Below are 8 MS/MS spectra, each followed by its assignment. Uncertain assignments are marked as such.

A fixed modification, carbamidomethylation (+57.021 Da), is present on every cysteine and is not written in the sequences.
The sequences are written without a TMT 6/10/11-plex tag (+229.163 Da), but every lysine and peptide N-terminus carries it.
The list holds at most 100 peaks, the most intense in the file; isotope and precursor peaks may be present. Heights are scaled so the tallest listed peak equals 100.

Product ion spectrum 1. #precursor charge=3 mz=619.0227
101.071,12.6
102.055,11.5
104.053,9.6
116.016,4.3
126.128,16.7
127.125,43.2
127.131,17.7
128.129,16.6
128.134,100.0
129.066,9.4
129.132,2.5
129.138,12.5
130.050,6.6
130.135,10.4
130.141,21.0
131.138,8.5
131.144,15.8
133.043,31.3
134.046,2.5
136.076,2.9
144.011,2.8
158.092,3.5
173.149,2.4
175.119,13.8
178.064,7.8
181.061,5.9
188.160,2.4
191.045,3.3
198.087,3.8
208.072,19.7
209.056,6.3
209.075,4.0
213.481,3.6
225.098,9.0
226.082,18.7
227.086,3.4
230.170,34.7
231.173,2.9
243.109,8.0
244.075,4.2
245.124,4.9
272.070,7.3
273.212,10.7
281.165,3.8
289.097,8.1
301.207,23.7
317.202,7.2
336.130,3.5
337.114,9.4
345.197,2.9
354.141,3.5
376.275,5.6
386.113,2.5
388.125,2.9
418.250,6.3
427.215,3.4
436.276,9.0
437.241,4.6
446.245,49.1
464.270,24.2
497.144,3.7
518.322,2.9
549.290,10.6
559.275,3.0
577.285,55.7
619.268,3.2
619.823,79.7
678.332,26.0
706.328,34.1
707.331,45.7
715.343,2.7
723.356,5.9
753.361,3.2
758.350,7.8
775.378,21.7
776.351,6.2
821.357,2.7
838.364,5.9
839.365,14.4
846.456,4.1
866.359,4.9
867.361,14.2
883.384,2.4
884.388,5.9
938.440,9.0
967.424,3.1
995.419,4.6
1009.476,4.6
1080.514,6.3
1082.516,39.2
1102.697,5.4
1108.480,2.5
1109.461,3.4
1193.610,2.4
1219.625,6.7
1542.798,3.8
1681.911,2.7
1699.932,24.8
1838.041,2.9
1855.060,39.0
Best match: not identified

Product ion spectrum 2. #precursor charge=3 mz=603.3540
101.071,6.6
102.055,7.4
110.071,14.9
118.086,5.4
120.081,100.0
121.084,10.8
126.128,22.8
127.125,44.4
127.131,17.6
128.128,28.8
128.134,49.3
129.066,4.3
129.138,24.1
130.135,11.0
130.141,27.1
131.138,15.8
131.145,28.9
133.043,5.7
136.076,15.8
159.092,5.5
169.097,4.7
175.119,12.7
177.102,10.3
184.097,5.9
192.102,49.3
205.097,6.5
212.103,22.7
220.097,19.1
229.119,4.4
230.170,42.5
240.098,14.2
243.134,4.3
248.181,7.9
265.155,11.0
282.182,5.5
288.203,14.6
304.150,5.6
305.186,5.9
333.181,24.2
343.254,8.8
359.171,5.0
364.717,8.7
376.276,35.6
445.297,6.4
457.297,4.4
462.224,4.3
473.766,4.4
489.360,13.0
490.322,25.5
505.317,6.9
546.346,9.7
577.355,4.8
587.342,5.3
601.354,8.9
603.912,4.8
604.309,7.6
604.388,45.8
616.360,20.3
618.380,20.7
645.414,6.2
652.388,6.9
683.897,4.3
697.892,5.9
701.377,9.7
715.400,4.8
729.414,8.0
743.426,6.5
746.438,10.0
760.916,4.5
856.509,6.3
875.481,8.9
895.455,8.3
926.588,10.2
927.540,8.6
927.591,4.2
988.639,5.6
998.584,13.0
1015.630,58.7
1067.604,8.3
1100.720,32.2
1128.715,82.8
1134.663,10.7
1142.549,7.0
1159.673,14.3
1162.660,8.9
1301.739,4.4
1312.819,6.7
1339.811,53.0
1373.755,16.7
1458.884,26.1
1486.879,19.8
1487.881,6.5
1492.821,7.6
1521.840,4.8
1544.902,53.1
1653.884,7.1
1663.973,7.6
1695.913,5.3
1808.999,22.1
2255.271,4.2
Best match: INSGGKLPNFGFV
Match probability: 99%
Modified residues: only the fixed ones
Share of listed intensity explained: 48%
Source protein: Ras GTPase-activating protein-binding protein 1 (G3BP1, Q13283)
Fragment annotation:
120.081 immonium F
1128.715 b_7
1015.630 b_6
1339.811 b_9
128.134 tag reporter
127.125 tag reporter
230.170 whole tag
1100.720 a_7
131.145 tag reporter
128.128 tag reporter
130.141 tag reporter
1458.884 a_10
129.138 tag reporter
126.128 tag reporter
1486.879 b_10
127.131 tag reporter
131.138 tag reporter
130.135 tag reporter
265.155 y_2
121.084 immonium F M+1
601.354 b_4
343.254 b_1
1487.881 b_10 M+1
118.086 y_1
359.171 int(PNF)
457.297 b_2

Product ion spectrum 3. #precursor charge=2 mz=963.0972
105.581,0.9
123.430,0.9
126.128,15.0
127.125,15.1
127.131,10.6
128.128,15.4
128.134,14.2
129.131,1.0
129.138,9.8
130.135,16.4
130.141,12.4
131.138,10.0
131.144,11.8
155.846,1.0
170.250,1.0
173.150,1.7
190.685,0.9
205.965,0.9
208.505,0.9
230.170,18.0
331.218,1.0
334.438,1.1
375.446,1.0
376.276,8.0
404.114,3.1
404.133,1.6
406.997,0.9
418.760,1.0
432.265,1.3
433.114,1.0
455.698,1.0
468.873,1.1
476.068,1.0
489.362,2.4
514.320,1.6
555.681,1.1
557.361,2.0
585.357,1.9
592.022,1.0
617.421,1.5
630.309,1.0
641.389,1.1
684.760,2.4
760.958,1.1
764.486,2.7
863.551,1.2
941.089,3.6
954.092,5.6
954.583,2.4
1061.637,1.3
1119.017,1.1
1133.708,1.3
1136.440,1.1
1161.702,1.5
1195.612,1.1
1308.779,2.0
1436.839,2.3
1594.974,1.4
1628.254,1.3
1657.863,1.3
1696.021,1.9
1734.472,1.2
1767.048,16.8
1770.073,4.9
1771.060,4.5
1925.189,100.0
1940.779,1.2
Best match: TTTGNKVFGALK isolated at M+1
Match probability: 90%
Modified residues: only the fixed ones
Share of listed intensity explained: 49%
Source protein: Large ribosomal subunit protein uL18 (RPL5, P46777)
Fragment annotation:
230.170 whole tag
130.135 tag reporter
128.128 tag reporter
127.125 tag reporter
126.128 tag reporter
128.134 tag reporter
130.141 tag reporter
131.144 tag reporter
127.131 tag reporter
131.138 tag reporter
129.138 tag reporter
376.276 y_1
954.092 prec-17^2+
764.486 y_5
489.362 y_2
617.421 y_4
432.265 b_2
1061.637 b_6
863.551 y_6
331.218 b_1
129.131 tag reporter

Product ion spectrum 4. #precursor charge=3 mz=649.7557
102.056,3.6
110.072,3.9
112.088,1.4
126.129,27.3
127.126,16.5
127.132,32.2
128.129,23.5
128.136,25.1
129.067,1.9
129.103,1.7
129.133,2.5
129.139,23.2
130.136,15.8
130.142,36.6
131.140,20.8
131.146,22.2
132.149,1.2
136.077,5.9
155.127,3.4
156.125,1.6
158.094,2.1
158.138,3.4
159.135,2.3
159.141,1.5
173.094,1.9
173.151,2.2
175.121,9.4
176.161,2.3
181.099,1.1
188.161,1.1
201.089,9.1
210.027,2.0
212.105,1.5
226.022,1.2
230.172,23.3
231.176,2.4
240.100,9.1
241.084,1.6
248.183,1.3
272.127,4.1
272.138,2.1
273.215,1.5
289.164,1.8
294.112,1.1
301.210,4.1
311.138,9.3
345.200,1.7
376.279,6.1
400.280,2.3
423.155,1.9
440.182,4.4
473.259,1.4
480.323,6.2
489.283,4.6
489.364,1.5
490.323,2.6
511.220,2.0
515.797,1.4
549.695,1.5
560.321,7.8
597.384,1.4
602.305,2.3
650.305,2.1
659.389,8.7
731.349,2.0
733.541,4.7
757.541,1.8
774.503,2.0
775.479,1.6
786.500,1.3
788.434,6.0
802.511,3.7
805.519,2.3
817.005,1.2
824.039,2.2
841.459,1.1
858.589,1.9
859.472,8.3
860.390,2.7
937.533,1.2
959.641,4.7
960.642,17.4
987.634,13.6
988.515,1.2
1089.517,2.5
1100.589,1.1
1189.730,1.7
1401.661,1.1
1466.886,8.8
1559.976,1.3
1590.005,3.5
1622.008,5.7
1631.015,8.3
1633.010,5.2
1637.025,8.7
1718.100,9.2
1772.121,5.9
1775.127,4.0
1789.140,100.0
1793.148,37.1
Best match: AVKTEPEKK isolated at M+1
Match probability: 90%
Modified residues: only the fixed ones
Share of listed intensity explained: 48%
Source protein: Calpastatin (CAST, P20810)
Fragment annotation:
130.142 tag reporter
127.132 tag reporter
126.129 tag reporter
128.136 tag reporter
128.129 tag reporter
230.172 whole tag
129.139 tag reporter
131.146 tag reporter
131.140 tag reporter
960.642 y_4 M+1
127.126 tag reporter
130.136 tag reporter
987.634 b_5
480.323 y_4^2+
376.279 y_1
959.641 y_4
733.541 y_2
301.210 b_1
102.056 immonium E
129.133 tag reporter
231.176 whole tag M+1
400.280 b_2
858.589 b_4
757.541 b_3
1189.730 y_6
273.215 a_1
132.149 tag reporter M+1

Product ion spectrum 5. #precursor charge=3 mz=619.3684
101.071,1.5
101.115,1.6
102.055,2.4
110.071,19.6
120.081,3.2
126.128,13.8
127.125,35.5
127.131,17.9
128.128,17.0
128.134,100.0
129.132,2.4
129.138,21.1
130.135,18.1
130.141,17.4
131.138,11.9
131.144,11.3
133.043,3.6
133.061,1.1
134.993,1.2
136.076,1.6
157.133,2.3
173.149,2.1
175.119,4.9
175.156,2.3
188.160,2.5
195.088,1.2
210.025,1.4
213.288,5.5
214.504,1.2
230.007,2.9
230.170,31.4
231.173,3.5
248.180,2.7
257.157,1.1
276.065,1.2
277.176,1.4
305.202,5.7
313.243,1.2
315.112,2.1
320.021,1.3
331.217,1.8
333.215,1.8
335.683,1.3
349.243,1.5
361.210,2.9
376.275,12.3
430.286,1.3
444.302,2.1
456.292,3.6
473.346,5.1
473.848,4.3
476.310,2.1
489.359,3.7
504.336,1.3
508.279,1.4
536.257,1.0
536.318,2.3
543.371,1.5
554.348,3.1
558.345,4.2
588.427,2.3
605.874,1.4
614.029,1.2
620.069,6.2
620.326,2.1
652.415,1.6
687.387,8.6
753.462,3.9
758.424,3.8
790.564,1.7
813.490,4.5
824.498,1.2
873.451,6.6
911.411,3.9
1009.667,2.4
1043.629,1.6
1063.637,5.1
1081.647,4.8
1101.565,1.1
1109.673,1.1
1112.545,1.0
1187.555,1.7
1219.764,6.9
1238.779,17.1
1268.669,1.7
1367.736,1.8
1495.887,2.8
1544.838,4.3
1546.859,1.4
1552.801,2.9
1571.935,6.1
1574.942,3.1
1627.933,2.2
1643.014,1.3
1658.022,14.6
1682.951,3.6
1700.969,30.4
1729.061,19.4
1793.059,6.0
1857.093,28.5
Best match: MFSSNDKVIK
Match probability: 85%
Competing matches: something else 15%
Modified residues: only the fixed ones
Share of listed intensity explained: 53%
Source protein: Aldehyde dehydrogenase, dimeric NADP-preferring (ALDH3A1, P30838)
Fragment annotation:
128.134 tag reporter
127.125 tag reporter
230.170 whole tag
129.138 tag reporter
130.135 tag reporter
127.131 tag reporter
130.141 tag reporter
128.128 tag reporter
126.128 tag reporter
376.275 y_1
131.138 tag reporter
131.144 tag reporter
473.346 y_4^2+
473.848 y_4^2+ M+1
911.411 b_6
489.359 y_2
231.173 whole tag M+1
120.081 immonium F
361.210 b_1
1495.887 y_9
129.132 tag reporter
588.427 y_3
1367.736 b_8
333.215 a_1
1268.669 b_7
508.279 b_2

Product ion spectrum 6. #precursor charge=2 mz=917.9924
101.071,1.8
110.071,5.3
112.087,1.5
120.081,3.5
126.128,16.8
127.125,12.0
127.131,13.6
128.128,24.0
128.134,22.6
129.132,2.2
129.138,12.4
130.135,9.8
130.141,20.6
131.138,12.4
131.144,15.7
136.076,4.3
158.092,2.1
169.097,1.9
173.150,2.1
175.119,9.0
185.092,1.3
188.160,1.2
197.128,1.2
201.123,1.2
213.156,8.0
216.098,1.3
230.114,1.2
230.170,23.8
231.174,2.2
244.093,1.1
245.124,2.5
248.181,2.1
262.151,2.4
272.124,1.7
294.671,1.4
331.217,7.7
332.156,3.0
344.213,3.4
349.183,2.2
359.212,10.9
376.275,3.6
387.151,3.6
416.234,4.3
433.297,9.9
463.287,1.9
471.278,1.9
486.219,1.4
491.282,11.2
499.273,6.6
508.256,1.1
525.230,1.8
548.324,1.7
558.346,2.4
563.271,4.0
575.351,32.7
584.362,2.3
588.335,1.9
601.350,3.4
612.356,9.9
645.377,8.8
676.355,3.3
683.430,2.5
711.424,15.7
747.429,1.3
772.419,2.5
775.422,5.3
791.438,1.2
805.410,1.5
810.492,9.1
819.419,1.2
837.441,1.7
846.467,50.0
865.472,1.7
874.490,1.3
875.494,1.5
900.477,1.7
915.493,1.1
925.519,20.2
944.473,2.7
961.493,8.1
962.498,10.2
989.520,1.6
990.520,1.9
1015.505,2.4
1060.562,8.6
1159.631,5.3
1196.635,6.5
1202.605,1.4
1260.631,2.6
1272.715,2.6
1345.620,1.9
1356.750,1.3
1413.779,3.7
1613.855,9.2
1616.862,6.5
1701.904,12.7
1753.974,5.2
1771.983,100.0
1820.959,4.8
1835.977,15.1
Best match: EGM(+15.99)LVVN(+0.98)GVDLLSSR
Match probability: 99%
Modified residues: oxidation on M3 and deamidation on N7
Share of listed intensity explained: 61%
Source protein: Protein-glutamine gamma-glutamyltransferase K (TGM1, P22735)
Fragment annotation:
846.467 y_8
575.351 y_5
128.128 tag reporter
230.170 whole tag
128.134 tag reporter
130.141 tag reporter
925.519 b_7-64
126.128 tag reporter
711.424 b_5-64
131.144 tag reporter
127.131 tag reporter
131.138 tag reporter
129.138 tag reporter
127.125 tag reporter
359.212 b_1
612.356 b_4-64
130.135 tag reporter
810.492 b_6-64
175.119 y_1
1060.562 y_10
961.493 y_9
331.217 a_1
499.273 b_3-64
1196.635 b_10-64
775.422 b_5
1159.631 y_11
416.234 b_2
563.271 b_3
387.151 int(N(+0.98)GVD)
676.355 b_4
332.156 y_3-17
944.473 y_9-17
1260.631 b_10
1272.715 y_12
245.124 y_2-17
772.419 y_7-17
262.151 y_2
129.132 tag reporter
231.174 whole tag M+1
349.183 y_3
158.092 y_1-17
990.520 b_7 M+1
272.124 int(VN(+0.98)G)
989.520 b_7
112.087 immonium R-17
874.490 b_6
747.429 a_5

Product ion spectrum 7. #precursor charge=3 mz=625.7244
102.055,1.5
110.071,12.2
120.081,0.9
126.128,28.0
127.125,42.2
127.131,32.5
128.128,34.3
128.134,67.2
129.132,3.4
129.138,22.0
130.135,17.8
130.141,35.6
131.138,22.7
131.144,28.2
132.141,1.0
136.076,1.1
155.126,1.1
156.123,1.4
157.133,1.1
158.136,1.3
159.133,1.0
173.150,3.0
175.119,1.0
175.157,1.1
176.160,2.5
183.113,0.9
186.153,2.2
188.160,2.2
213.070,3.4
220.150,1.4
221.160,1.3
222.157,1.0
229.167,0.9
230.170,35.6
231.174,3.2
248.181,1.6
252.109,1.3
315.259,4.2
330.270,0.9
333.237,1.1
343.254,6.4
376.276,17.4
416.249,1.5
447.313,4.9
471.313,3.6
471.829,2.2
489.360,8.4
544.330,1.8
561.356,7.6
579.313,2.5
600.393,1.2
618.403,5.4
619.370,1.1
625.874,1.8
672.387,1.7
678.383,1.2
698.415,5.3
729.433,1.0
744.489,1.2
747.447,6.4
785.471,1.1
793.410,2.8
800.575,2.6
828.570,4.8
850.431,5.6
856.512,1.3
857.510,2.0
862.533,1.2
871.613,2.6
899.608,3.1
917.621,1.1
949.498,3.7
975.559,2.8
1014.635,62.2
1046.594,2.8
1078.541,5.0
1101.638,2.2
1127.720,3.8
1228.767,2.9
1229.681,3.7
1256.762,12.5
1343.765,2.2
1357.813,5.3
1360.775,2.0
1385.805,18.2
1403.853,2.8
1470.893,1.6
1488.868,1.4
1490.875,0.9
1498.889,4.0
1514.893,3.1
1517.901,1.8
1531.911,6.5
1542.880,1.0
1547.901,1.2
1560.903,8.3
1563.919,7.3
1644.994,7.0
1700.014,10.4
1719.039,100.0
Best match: LQKADIEEIK isolated at M+1
Match probability: 99%
Modified residues: only the fixed ones
Share of listed intensity explained: 70%
Source protein: Nucleobindin-2 (NUCB2, P80303)
Fragment annotation:
128.134 tag reporter
1014.635 b_5
127.125 tag reporter
230.170 whole tag
130.141 tag reporter
128.128 tag reporter
127.131 tag reporter
131.144 tag reporter
126.128 tag reporter
131.138 tag reporter
129.138 tag reporter
1385.805 b_8
130.135 tag reporter
376.276 y_1
1256.762 b_7
489.360 y_2
1531.911 y_9
747.447 y_4
343.254 b_1
618.403 y_3
1357.813 a_8
828.570 b_3
315.259 a_1
1498.889 b_9
1127.720 b_6
471.313 b_2
129.132 tag reporter
231.174 whole tag M+1
1514.893 y_9-17
899.608 b_4
1228.767 a_7
1403.853 y_8
1046.594 y_7
975.559 y_6
871.613 a_4
800.575 a_3
544.330 int(KAD)
672.387 int(QKAD)
1470.893 a_9
102.055 immonium E
600.393 y_3-18
729.433 y_4-18
132.141 tag reporter M+1

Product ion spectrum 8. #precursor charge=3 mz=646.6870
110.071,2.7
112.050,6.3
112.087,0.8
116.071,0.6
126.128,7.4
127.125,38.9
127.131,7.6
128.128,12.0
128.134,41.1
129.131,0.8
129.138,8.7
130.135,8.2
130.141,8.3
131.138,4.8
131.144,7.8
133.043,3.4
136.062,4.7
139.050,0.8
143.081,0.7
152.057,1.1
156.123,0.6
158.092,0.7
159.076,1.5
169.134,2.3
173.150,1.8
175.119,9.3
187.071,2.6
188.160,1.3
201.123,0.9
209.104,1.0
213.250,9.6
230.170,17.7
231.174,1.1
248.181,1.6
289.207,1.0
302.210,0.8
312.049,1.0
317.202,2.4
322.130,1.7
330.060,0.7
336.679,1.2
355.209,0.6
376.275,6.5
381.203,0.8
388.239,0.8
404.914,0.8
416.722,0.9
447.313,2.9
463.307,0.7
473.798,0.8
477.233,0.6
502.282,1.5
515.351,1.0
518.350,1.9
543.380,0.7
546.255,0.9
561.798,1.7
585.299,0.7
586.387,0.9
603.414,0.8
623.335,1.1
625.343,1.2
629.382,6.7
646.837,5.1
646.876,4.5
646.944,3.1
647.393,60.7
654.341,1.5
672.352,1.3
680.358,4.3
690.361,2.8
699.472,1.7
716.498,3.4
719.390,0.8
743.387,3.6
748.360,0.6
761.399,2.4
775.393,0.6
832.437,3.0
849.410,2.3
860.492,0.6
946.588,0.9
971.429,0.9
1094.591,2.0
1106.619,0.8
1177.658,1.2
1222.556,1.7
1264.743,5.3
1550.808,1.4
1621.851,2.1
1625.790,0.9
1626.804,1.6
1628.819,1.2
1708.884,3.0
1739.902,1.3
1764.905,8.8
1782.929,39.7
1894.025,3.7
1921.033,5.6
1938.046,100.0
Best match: SANSTAACTELAKR
Match probability: 90%
Modified residues: only the fixed ones
Share of listed intensity explained: 58%
Source protein: Phosphoribosyl pyrophosphate synthase-associated protein 1 (PRPSAP1, Q14558)
Fragment annotation:
1938.046 prec
128.134 tag reporter
127.125 tag reporter
230.170 whole tag
128.128 tag reporter
175.119 y_1
129.138 tag reporter
130.141 tag reporter
130.135 tag reporter
131.144 tag reporter
127.131 tag reporter
126.128 tag reporter
131.138 tag reporter
743.387 b_6-18
133.043 immonium C(cam)
716.498 y_4
832.437 b_7
690.361 b_5
761.399 b_6
317.202 b_1
1621.851 y_13
699.472 y_4-17
1222.556 b_10
502.282 b_3
1550.808 y_12
672.352 b_5-18
1177.658 y_8
231.174 whole tag M+1
289.207 a_1
515.351 y_2-17
586.387 y_3-17
946.588 y_6
388.239 b_2
129.131 tag reporter
473.798 y_6^2+
302.210 y_3^2+
112.087 immonium R-17
603.414 y_3
1106.619 y_7
158.092 y_1-17

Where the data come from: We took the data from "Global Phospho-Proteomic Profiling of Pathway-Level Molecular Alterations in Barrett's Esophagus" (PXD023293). The origin of the sample is Homo sapiens. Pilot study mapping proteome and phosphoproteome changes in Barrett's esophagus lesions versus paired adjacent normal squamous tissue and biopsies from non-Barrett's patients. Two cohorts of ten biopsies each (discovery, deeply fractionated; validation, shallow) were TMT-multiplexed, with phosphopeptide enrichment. The enzyme used for digestion was trypsin. Spectra from Q Exactive HF-X. Processing: isotope clusters collapsed and converted to charge 1; other peaks left as measured.